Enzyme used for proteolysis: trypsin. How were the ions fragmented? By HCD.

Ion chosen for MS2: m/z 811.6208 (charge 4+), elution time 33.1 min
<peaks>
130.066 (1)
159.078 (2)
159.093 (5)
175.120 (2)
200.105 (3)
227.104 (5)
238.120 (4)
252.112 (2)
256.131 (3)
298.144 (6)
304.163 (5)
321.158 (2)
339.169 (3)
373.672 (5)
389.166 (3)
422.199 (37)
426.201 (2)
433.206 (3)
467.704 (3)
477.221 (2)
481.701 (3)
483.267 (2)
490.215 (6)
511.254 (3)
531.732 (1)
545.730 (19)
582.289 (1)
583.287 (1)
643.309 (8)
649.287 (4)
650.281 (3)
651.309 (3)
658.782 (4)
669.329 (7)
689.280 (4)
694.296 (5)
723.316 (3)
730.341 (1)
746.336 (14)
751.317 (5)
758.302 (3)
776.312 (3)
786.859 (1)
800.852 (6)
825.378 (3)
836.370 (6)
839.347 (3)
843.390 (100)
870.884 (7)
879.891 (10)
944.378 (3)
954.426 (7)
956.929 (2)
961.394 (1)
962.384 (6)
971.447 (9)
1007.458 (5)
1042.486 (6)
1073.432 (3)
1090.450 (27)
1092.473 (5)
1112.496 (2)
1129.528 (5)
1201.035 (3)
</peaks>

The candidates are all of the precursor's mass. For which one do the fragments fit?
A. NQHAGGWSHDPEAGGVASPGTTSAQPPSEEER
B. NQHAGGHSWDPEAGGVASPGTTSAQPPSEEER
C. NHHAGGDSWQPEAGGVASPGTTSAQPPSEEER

Pick C, NHHAGGDSWQPEAGGVASPGTTSAQPPSEEER. Ion types: b and y; matched: 23 for A, 23 for B and 29 for C.

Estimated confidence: 99%
Peak identities:
* 159.078 = int(AS)
* 159.093 = imm(W)
* 175.120 = y1
* 200.105 = int(AQ)
* 227.104 = int(PE)
* 238.120 = int(ASP-H2O)
* 252.112 = b2
* 256.131 = int(ASP)
* 298.144 = int(PEA)
* 304.163 = y2
* 373.672 = y6^2+
* 389.166 = b3
* 422.199 = y7^2+
* 426.201 = int(QPEA)
* 433.206 = y3
* 477.221 = y8-H2O^2+
* 481.701 = b9^2+
* 511.254 = int(PEAGGV)
* 545.730 = b10^2+
* 649.287 = y5
* 658.782 = b12^2+
* 689.280 = b7
* 694.296 = b13^2+
* 746.336 = y6
* 751.317 = b15^2+
* 758.302 = b8-H2O
* 776.312 = b8
* 786.859 = y15^2+
* 800.852 = b16^2+
* 825.378 = y7-H2O
* 836.370 = b17^2+
* 843.390 = y7
* 870.884 = b18-H2O^2+
* 879.891 = b18^2+
* 944.378 = b9-H2O
* 954.426 = y8-NH3
* 956.929 = b20^2+
* 962.384 = b9
* 971.447 = y8
* 1007.458 = b21^2+
* 1042.486 = y9
* 1073.432 = b10-NH3
* 1090.450 = b10
* 1092.473 = b23-H2O^2+
* 1112.496 = y10-NH3
* 1129.528 = y10
* 1201.035 = b25^2+